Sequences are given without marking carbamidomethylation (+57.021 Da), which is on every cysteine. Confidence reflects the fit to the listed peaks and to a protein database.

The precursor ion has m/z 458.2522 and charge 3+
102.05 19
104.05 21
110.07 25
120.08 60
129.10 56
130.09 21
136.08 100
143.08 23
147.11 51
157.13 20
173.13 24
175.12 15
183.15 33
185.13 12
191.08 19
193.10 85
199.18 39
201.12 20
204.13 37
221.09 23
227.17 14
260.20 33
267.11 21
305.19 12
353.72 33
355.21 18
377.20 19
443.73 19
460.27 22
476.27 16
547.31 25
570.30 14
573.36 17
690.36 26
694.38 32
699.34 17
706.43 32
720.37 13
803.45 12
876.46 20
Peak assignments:
| m/z | ion |
|---|---|
| 147.11 | y(1)+ +K |
| 260.20 | y(2)+ +L |
| 460.27 | y(4)+ +AE |
| 573.36 | y(5)+ +L |
| 803.45 | y(7)+ +ET |
| 185.13 | b(2)+ +AL |
| 570.30 | b(5)+ +RDN |
| 699.34 | b(6)+ +E |
| 129.10 | y(1)-H2O+ |
| 130.09 | y(1)-NH3+ |
| 157.13 | a(2)+ |
| 102.05 | immonium E |
Match: ALRDNETLAELK
Conf.: near certain, 99%
Cleavages seen: 7 of 11; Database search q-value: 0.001; From protein: Tropomodulin-3 (TMOD3, Q9NYL9); Measured neutral mass: 1371.735 Da; Specificity: one end was not made by the enzyme; Residues the ladder does not order: A1-L2, R3-N5, A9-E10

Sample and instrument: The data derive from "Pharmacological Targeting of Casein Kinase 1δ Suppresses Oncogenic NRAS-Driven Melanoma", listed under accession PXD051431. Origin (species): Homo sapiens. Recorded for this sample: material: cells; treatment: bait: FLAG-S-USP46; extract: tandem affinity purification (anti-FLAG then S-protein). Enzyme used for proteolysis: trypsin. Fragmentation: HCD; instrument: Q Exactive.